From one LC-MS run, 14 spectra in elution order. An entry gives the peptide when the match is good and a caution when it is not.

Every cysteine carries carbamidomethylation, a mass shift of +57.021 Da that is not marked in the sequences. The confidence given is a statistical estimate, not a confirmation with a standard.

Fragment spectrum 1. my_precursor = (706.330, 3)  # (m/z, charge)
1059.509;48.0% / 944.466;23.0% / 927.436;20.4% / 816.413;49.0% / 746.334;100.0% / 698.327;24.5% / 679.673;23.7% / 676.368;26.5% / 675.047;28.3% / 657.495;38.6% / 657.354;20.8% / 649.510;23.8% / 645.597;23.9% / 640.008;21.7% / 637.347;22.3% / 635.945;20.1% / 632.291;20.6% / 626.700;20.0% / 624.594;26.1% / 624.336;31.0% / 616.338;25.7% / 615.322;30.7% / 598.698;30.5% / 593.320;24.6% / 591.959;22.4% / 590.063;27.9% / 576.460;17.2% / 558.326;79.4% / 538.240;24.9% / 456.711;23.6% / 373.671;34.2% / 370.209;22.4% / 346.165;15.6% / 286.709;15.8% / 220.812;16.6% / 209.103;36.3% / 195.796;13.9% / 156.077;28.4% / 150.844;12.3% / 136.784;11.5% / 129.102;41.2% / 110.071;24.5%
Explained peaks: 558.33 y6, 1059.51 y11, 209.10 b2, 346.17 b3, 632.29 b6, 746.33 b7, 373.67 b7++, 456.71 b9-H2O++, 370.21 internal-PSGK, 110.07 Imm-H
Proposed peptides:
  AHHGTQNPSQDQGNSPSGKGL (prob. 90%)
Mods: none; Elemental formula: C85H133N31O33; Calculated mass: 2115.9682 Da; Share of listed intensity explained: 34%; Neutral mass: 2115.968 Da; Order not shown by the fragments: A1-H2, G4-Q6, P8-Q10, D11-S15, P16-L21

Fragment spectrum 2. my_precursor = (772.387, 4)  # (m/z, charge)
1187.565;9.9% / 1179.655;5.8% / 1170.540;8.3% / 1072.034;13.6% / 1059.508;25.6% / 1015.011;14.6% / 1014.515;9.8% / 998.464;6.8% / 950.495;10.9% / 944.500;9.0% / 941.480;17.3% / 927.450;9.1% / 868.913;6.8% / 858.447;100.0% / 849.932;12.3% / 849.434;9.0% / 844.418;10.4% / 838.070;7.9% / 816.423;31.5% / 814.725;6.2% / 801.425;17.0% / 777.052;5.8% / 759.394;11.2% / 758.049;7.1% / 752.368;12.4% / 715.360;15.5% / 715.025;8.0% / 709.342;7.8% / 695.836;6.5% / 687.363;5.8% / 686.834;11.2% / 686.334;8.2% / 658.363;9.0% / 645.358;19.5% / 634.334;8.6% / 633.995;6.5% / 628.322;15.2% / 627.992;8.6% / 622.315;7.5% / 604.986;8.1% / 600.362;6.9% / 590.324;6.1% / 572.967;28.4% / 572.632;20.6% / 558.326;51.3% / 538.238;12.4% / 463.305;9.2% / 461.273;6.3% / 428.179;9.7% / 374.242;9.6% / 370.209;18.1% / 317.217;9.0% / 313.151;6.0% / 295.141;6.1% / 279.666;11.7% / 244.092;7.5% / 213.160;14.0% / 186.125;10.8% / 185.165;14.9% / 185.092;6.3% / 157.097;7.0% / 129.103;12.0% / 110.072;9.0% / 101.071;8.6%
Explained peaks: 317.22 y3, 374.24 y4, 461.27 y5, 558.33 y6, 279.67 y6++, 645.36 y7, 759.39 y8, 816.42 y9, 1059.51 y11, 1187.57 y12, 686.33 y14++, 213.16 b2, 463.31 b4, 600.36 b5, 658.36 b12++, 801.43 b15++, 858.45 b16++, 572.63 b16+++, 604.99 b17+++, 950.50 b18++, 634.00 b18+++, 1014.52 b19++, 1072.03 b20++, 715.03 b20+++, 814.73 b23+++, 927.45 y10-NH3, 1170.54 y12-NH3, 849.43 b16-H2O++, 849.93 b16-NH3++, 941.48 b18-H2O++, 185.17 a2, 157.10 internal-PS-CO, 185.09 internal-PS, 186.13 internal-KG, 244.09 internal-QD, 295.14 internal-PSQ-H2O, 313.15 internal-PSQ, 370.21 internal-PSGK, 428.18 internal-PSQD, 101.07 Imm-Q, 110.07 Imm-H, 572.97 b16+++ isotope, 634.33 b18+++ isotope, 686.83 y14++ isotope, 715.36 b20+++ isotope, 1015.01 b19++ isotope
Proposed peptides:
  IVIHHKGGQAHHGTQNPSQDQGNSPSGKGL (prob. 99%)
Mods: none; Elemental formula: C129H204N46O43; Calculated mass: 3085.5190 Da; Share of listed intensity explained: 81%; Neutral mass: 3085.519 Da; Order not shown by the fragments: I1-V2, I3-H4, K6-H12, G13-Q15, K28-L30

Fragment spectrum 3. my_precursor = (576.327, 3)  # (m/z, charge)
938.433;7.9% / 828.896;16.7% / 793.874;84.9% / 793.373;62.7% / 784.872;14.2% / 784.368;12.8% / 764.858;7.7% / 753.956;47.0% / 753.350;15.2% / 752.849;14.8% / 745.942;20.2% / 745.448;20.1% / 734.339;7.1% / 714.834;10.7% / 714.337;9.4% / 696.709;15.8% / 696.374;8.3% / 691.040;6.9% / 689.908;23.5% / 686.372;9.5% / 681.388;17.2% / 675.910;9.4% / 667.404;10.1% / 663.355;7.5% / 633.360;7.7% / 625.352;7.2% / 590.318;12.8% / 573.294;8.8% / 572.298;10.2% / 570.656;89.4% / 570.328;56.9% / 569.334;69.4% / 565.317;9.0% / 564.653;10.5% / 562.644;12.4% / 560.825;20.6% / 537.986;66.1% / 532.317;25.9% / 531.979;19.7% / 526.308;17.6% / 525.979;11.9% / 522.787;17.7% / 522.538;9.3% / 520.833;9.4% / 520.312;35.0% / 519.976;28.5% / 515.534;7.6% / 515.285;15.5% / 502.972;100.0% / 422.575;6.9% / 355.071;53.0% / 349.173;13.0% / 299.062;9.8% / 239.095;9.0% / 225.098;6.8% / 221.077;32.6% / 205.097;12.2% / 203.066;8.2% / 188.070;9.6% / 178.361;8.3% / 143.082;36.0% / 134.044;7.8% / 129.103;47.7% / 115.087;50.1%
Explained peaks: 134.04 y1, 221.08 y2, 349.17 y3, 590.32 y5, 569.33 b9++, 633.36 b10++, 689.91 b11++, 753.96 b12++, 203.07 y2-H2O, 572.30 y5-H2O, 573.29 y5-NH3, 560.83 b9-NH3++, 681.39 b11-NH3++, 745.45 b12-NH3++, 570.33 precursor-H2O+++, 570.66 precursor-NH3+++
Proposed peptides:
  INNLRRRVDQLKSD (prob. 90%)
Mods: none; Elemental formula: C71H127N27O23; Calculated mass: 1725.9598 Da; Share of listed intensity explained: 31%; Neutral mass: 1725.959 Da; Order not shown by the fragments: I1-D9

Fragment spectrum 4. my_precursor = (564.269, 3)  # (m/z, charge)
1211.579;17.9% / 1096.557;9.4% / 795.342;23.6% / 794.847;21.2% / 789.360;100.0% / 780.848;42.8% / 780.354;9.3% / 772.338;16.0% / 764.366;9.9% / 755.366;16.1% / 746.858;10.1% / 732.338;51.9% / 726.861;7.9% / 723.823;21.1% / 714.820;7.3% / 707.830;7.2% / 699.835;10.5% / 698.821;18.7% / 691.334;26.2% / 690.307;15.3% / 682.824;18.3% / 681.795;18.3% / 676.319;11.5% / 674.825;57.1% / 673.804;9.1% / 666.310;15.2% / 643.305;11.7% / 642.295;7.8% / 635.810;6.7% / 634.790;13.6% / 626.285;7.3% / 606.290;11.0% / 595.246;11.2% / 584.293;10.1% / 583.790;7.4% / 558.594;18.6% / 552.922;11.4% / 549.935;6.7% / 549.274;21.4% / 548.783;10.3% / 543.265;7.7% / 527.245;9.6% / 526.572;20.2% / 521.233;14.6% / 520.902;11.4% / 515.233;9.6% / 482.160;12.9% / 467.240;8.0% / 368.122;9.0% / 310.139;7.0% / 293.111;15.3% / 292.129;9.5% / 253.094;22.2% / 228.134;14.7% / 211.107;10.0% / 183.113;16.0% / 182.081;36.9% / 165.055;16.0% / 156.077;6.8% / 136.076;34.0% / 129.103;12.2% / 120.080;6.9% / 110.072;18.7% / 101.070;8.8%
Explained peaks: 182.08 y1, 310.14 y2, 1096.56 y8, 548.78 y8++, 1211.58 y9, 606.29 y9++, 674.83 y10++, 732.34 y11++, 789.36 y12++, 526.57 y12+++, 228.13 b2, 595.25 b5, 583.79 b9++, 691.33 b11++, 755.37 b12++, 292.13 y2-H2O, 293.11 y2-NH3, 666.31 y10-NH3++, 723.82 y11-NH3++, 780.35 y12-H2O++, 780.85 y12-NH3++, 211.11 b2-NH3, 682.82 b11-NH3++, 746.86 b12-NH3++, 558.59 precursor-NH3+++, 253.09 internal-DH, 368.12 internal-DHD, 482.16 internal-NDHD, 101.07 Imm-Q, 110.07 Imm-H, 136.08 Imm-Y, 584.29 b9++ isotope
Proposed peptides:
  INDHDWTRKSQQY (prob. 99%)
Mods: none; Elemental formula: C73H107N23O24; Calculated mass: 1689.7859 Da; Share of listed intensity explained: 64%; Neutral mass: 1689.785 Da; Order not shown by the fragments: W6-K9, S10-Q11

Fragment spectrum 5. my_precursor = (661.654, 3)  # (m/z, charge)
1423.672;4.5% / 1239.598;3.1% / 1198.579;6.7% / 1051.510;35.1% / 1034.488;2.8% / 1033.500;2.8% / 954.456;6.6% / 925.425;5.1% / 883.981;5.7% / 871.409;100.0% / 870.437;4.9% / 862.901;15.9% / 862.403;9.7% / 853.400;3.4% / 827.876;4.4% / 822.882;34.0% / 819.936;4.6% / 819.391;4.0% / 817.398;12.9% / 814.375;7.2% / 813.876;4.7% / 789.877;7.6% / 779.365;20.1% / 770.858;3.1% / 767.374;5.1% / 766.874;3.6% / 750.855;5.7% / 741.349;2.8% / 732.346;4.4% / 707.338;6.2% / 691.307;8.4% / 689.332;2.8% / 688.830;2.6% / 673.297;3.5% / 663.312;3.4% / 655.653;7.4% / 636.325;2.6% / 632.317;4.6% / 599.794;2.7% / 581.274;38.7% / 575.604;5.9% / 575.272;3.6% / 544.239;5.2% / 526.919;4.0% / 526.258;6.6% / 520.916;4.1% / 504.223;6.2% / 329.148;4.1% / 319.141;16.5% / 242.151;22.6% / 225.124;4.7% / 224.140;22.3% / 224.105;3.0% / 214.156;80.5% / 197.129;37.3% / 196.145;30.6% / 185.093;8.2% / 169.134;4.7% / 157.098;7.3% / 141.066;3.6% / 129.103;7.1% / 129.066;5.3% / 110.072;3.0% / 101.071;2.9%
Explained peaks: 319.14 y2, 224.11 y3++, 504.22 y4, 632.32 y5, 817.40 y7, 954.46 y8, 1051.51 y9, 526.26 y9++, 1198.58 y10, 599.79 y10++, 707.34 y12++, 750.86 y13++, 779.37 y14++, 822.88 y15++, 871.41 y16++, 581.27 y16+++, 242.15 b2, 1034.49 y9-NH3, 770.86 y14-NH3++, 813.88 y15-H2O++, 814.38 y15-NH3++, 862.40 y16-H2O++, 862.90 y16-NH3++, 224.14 b2-H2O, 225.12 b2-NH3, 767.37 b8-H2O, 575.27 b11-NH3++, 101.07 a1, 214.16 a2, 655.65 precursor-H2O+++, 157.10 internal-PS-CO, 185.09 internal-PS, 329.15 internal-PSGS, 544.24 internal-PSGSSQ, 110.07 Imm-H
Proposed peptides:
  QLPSGSSQFPHGQKGQHY (prob. 99%)
Mods: none; Elemental formula: C87H127N27O27; Calculated mass: 1981.9395 Da; Share of listed intensity explained: 74%; Neutral mass: 1981.940 Da; Order not shown by the fragments: Q1-L2, S7-Q8, G12-Q13, H17-Y18

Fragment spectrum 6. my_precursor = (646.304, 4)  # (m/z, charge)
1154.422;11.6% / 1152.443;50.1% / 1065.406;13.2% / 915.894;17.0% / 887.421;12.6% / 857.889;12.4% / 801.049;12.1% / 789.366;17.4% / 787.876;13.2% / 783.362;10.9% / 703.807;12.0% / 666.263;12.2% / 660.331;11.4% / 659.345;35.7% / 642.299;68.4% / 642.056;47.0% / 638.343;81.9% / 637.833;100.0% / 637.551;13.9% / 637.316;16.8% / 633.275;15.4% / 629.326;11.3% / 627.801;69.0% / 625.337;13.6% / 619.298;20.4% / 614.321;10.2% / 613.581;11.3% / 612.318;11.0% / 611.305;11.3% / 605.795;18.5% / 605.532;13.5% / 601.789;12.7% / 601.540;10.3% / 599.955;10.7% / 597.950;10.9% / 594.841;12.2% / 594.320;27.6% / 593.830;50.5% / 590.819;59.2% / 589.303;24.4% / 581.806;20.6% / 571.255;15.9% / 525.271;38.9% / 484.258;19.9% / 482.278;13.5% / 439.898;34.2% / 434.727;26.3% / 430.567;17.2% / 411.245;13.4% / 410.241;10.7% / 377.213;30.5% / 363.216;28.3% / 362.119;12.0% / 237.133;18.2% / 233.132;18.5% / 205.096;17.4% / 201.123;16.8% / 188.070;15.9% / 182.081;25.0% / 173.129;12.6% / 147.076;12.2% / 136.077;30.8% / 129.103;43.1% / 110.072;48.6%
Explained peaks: 182.08 y1, 1065.41 y8, 1152.44 y9, 633.28 y10++, 857.89 y14++, 377.21 b6++, 434.73 b7++, 484.26 b8++, 590.82 b10++, 659.35 b11++, 439.90 b11+++, 801.05 b20+++, 581.81 b10-H2O++, 642.06 precursor-NH3++++, 110.07 Imm-H, 136.08 Imm-Y
Proposed peptides:
  RAKYPHDVVNHLSCDEARN(deam)HY (prob. 30%)
Neutral mass: 2581.187 Da

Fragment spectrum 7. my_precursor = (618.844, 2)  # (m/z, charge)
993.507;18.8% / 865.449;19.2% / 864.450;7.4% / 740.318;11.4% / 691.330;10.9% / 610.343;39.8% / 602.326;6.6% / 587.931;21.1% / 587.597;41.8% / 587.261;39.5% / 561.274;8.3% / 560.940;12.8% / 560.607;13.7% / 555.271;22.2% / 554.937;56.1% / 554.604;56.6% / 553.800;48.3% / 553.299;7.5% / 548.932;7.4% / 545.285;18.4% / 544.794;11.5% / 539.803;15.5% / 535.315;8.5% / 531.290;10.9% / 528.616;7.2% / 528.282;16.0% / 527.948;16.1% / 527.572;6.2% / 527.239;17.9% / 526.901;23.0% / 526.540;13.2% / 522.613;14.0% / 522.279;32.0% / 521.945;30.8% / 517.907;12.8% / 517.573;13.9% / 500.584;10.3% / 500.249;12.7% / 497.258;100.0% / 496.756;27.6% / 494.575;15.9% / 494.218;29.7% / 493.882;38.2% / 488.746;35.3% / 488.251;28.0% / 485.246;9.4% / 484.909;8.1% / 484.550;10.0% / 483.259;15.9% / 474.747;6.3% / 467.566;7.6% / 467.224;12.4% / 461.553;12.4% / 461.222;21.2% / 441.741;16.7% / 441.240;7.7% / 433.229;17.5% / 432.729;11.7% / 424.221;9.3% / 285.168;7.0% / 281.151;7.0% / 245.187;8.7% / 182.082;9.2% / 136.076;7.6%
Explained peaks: 245.19 y2, 285.17 b2, 535.32 b4, 864.45 b8, 432.73 b8++, 496.76 b9++, 553.30 b10++
Proposed peptides:
  QRHLGGSQQLL (prob. 55%)
Neutral mass: 1235.673 Da

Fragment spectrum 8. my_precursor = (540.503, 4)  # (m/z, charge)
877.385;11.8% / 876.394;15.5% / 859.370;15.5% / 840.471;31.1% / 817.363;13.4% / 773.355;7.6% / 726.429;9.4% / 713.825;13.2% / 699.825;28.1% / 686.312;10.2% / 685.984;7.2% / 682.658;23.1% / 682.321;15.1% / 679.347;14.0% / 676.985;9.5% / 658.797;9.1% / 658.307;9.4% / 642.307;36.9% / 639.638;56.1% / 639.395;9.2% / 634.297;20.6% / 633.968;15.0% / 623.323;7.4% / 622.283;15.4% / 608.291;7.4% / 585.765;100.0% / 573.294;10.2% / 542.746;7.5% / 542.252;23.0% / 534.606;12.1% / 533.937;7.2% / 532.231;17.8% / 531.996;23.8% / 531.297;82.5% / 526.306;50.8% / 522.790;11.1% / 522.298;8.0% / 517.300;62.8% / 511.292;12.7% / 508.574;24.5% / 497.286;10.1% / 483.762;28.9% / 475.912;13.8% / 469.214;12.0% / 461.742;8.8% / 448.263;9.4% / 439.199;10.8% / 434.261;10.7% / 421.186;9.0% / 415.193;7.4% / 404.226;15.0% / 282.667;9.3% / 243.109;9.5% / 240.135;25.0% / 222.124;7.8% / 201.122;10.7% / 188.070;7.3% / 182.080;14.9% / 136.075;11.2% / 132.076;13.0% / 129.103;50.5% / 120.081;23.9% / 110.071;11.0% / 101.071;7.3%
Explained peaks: none
Proposed peptides: unassigned
Neutral mass: 2157.983 Da

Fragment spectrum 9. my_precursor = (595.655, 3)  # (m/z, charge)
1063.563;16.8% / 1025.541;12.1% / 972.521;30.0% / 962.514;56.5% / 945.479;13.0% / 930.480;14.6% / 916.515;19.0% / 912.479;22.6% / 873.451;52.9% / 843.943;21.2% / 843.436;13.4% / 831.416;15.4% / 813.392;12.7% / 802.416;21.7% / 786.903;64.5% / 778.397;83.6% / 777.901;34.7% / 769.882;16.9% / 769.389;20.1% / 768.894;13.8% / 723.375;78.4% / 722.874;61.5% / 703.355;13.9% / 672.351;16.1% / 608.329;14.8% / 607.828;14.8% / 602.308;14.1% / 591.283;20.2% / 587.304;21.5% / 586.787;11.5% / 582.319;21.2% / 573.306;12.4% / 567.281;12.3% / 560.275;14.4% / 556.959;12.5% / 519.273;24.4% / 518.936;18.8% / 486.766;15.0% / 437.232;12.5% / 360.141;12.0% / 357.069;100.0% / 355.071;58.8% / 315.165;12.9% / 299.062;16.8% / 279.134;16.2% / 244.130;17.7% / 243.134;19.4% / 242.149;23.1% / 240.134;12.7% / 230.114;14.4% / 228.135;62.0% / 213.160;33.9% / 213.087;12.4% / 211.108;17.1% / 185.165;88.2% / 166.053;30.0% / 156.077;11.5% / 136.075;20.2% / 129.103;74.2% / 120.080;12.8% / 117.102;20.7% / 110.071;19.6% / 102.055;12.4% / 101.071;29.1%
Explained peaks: 560.28 y4, 802.42 y6, 873.45 y7, 437.23 y7++, 972.52 y8, 486.77 y8++, 607.83 y10++, 672.35 y11++, 722.87 y12++, 786.90 y13++, 843.44 y14++, 213.16 b2, 777.90 y13-H2O++, 778.40 y13-NH3++, 185.17 a2, 360.14 internal-TEE, 101.07 Imm-Q, 102.06 Imm-E, 608.33 y10++ isotope, 723.38 y12++ isotope, 843.94 y14++ isotope
Proposed peptides:
  VLQTEELVANKQQRE (prob. 99%)
Mods: none; Elemental formula: C75H129N23O27; Calculated mass: 1783.9428 Da; Share of listed intensity explained: 42%; Neutral mass: 1783.943 Da; Order not shown by the fragments: E6-L7, N10-K11, Q12-E15

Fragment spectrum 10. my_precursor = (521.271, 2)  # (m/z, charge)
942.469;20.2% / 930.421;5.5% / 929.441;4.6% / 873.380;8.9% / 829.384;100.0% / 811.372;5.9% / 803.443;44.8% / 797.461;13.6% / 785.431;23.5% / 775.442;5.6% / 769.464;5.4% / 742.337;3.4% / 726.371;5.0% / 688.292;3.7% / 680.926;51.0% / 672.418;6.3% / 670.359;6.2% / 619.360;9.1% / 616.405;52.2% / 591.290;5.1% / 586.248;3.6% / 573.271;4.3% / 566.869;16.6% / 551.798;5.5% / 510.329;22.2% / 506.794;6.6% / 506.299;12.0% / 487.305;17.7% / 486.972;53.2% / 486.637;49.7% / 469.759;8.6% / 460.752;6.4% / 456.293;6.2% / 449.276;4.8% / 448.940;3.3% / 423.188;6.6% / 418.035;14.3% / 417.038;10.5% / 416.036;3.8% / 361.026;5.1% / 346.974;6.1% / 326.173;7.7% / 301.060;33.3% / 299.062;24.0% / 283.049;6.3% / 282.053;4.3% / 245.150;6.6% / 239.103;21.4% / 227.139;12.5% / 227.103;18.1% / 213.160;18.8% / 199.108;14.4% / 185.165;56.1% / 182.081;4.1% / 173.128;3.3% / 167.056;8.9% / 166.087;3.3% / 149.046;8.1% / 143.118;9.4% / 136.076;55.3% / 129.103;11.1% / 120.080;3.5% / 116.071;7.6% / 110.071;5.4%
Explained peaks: 239.10 y2, 423.19 y4, 586.25 y5, 829.38 y7, 942.47 y8, 213.16 b2, 456.29 b4, 619.36 b5, 803.44 b7, 811.37 y7-H2O, 785.43 b7-H2O, 185.17 a2, 775.44 a7, 136.08 Imm-Y
Proposed peptides:
  VLSRYPSYG (prob. 99%)
Mods: none; Elemental formula: C48H72N12O14; Calculated mass: 1040.5291 Da; Share of listed intensity explained: 38%; Neutral mass: 1040.527 Da; Order not shown by the fragments: S3-R4, P6-S7, Y8-G9

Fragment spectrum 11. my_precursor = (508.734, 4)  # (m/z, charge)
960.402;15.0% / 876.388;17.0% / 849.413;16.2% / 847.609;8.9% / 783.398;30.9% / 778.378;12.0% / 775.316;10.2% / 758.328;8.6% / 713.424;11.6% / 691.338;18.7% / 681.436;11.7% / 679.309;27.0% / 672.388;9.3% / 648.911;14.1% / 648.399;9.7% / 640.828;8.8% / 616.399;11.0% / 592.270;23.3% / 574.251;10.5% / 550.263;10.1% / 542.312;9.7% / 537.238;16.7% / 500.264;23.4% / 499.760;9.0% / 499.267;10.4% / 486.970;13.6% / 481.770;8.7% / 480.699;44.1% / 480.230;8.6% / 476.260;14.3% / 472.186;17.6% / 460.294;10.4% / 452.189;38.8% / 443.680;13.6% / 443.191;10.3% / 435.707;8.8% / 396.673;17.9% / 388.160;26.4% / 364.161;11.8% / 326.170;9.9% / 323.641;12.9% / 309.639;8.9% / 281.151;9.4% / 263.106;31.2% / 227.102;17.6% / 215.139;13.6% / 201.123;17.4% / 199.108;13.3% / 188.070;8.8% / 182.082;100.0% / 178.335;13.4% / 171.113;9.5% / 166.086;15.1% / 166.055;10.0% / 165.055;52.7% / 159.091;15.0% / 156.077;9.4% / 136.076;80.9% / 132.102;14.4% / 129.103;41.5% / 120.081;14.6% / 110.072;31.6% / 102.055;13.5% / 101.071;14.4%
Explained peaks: 182.08 y1, 281.15 y2, 480.23 y8++, 323.64 b6++, 775.32 b7, 388.16 b7++, 452.19 b8++, 960.40 b9, 480.70 b9++, 537.24 b10++, 876.39 b16++, 443.19 b8-H2O++, 443.68 b8-NH3++, 472.19 b9-NH3++, 364.16 internal-PEH, 101.07 Imm-Q, 102.06 Imm-E, 110.07 Imm-H, 136.08 Imm-Y
Proposed peptides:
  GHHGQEEQGLSPEHVEVY (prob. 90%)
Mods: none; Elemental formula: C87H126N26O31; Calculated mass: 2030.9082 Da; Share of listed intensity explained: 42%; Neutral mass: 2030.907 Da; Order not shown by the fragments: G1-E6, S11-E16

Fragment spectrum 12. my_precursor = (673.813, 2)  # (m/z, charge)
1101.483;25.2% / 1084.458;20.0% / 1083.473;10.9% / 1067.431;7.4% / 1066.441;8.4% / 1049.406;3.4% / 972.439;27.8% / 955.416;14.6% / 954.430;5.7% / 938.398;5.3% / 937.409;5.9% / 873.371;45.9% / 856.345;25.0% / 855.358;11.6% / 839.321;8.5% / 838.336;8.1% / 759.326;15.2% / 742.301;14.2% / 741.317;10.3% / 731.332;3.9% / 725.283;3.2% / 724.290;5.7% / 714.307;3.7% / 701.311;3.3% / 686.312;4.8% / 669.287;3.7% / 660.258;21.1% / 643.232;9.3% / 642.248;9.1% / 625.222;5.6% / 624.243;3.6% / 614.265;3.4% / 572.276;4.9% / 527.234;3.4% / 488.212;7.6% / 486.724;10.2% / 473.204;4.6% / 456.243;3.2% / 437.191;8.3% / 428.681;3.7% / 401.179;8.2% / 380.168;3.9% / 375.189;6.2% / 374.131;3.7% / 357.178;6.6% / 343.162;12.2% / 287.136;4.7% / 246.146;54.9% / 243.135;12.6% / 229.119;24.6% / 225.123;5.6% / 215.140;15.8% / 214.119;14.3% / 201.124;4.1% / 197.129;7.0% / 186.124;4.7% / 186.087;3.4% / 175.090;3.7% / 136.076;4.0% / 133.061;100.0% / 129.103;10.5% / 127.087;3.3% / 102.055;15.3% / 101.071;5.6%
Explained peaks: 133.06 y1, 246.15 y2, 375.19 y3, 287.14 b3, 401.18 b4, 488.21 b5, 660.26 b7, 759.33 b8, 873.37 b9, 972.44 b10, 1101.48 b11, 229.12 y2-NH3, 357.18 y3-H2O, 456.24 y4-H2O, 642.25 b7-H2O, 643.23 b7-NH3, 741.32 b8-H2O, 742.30 b8-NH3, 855.36 b9-H2O, 856.35 b9-NH3, 954.43 b10-H2O, 955.42 b10-NH3, 1083.47 b11-H2O, 1084.46 b11-NH3, 731.33 a8, 186.09 internal-GQ, 186.12 internal-VN-CO, 214.12 internal-VN, 215.14 internal-EI-CO, 225.12 internal-EI-H2O, 243.14 internal-EI, 343.16 internal-NVE, 374.13 internal-NSGD, 101.07 Imm-Q, 102.06 Imm-E
Proposed peptides:
  TGQNSGDVNVEIN (prob. 99%)
Mods: none; Elemental formula: C53H87N17O24; Calculated mass: 1345.6110 Da; Share of listed intensity explained: 79%; Neutral mass: 1345.611 Da; Order not shown by the fragments: T1-Q3, G6-D7

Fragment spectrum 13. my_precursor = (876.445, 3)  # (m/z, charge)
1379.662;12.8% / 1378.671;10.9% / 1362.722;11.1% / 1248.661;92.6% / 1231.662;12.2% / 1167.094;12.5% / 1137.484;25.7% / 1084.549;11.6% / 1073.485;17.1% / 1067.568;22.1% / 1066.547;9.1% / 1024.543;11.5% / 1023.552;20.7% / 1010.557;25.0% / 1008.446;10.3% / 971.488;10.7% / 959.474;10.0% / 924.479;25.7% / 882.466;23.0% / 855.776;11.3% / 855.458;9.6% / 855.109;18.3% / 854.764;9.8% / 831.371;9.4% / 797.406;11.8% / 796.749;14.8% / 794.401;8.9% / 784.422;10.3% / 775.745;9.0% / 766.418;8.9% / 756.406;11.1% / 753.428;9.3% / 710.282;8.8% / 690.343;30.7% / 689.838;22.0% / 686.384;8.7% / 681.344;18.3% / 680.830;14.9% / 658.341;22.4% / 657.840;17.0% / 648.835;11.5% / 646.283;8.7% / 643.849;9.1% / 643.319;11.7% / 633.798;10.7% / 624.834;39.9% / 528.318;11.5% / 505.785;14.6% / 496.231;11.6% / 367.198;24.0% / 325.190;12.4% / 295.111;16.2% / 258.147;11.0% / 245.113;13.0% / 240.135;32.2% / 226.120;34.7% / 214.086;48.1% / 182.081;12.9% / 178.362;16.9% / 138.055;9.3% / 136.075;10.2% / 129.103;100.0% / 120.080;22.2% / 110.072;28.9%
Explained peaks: 182.08 y1, 367.20 y3, 766.42 y7, 924.48 y9, 1023.55 y10, 1248.66 y12, 624.83 y12++, 295.11 b2, 710.28 b6, 1008.45 b9, 1137.48 b10, 1378.67 b12, 689.84 b12++, 646.28 b6-CH4SO, 1073.49 b10-CH4SO, 680.83 b12-H2O++, 240.14 internal-VSA-H2O, 258.15 internal-VSA, 325.19 internal-PQV, 120.08 Imm-F, 136.08 Imm-Y, 690.34 b12++ isotope
Proposed peptides:
  FM(ox)GDKDGQLEKLPQVSAKAAEKGY via the M+1 peak (prob. 90%)
Mods: oxidation on M2; Elemental formula: C115H184N30O38S; Calculated mass: 2625.3109 Da; Share of listed intensity explained: 40%; Neutral mass: 2626.313 Da (M+1 peak); Order not shown by the fragments: F1-M2, G3-D6, G7-L9, K11-L12, P13-Q14, S16-A17, K18-E21, K22-G23

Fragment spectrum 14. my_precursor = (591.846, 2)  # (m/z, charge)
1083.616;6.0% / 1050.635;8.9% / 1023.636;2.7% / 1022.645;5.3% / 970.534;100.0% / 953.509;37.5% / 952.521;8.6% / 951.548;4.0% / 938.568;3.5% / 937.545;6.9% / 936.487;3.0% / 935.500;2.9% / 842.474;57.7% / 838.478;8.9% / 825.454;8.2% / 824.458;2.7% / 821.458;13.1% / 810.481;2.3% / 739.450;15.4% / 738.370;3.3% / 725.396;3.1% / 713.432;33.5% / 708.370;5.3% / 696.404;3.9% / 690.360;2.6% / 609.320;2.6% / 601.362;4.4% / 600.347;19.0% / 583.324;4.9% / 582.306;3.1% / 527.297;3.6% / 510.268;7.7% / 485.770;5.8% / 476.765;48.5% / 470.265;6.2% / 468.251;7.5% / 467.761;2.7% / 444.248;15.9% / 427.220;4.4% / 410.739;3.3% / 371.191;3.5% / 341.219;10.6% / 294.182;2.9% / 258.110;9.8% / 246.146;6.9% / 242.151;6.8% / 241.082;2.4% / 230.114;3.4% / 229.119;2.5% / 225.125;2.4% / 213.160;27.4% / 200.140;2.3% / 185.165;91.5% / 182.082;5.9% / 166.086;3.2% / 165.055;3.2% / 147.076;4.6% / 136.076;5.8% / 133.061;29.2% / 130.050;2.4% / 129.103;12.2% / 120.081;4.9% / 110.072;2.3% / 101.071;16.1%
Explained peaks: 133.06 y1, 246.15 y2, 444.25 y4, 600.35 y5, 713.43 y6, 842.47 y7, 970.53 y8, 485.77 y8++, 1083.62 y9, 213.16 b2, 341.22 b3, 470.27 b4, 739.45 b6, 937.55 b8, 1050.64 b9, 229.12 y2-NH3, 427.22 y4-NH3, 696.40 y6-NH3, 824.46 y7-H2O, 825.45 y7-NH3, 952.52 y8-H2O, 953.51 y8-NH3, 476.77 y8-H2O++, 185.17 a2, 1022.65 a9, 230.11 internal-QE-CO, 242.15 internal-IQ, 258.11 internal-QE, 371.19 internal-IQE, 527.30 internal-QELR, 101.07 Imm-Q
Proposed peptides:
  VIQELRPTLN (prob. 99%)
Mods: none; Elemental formula: C52H91N15O16; Calculated mass: 1181.6768 Da; Share of listed intensity explained: 81%; Neutral mass: 1181.677 Da; Order not shown by the fragments: P7-T8

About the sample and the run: Species of origin: Homo sapiens. Recorded for this sample: material: sperm; extract: acid-extracted protamines, gel bands of protamine 1 and 2. Enzymatic digestion was performed using chymotrypsin. Recorded on Orbitrap Fusion Lumos.